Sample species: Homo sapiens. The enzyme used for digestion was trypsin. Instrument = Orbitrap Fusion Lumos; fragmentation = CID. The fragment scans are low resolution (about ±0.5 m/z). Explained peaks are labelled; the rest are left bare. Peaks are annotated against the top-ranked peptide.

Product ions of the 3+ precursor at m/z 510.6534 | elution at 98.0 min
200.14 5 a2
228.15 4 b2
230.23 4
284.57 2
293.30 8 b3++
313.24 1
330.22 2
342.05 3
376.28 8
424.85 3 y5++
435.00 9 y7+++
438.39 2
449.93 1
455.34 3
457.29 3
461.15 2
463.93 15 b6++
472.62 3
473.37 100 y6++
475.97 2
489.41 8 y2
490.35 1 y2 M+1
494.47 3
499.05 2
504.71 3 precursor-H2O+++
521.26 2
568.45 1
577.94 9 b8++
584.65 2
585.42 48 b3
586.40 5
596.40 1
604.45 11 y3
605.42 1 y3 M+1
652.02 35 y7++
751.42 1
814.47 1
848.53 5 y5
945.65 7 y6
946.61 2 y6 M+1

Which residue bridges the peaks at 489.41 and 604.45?
Observed 115.04, residue mass 115.03, matched to aspartate (D).

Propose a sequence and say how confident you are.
{"NIK[+229.1629]PPFDLK[+229.1629]": "99%"}

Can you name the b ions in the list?
b2, b3, b6 and b8.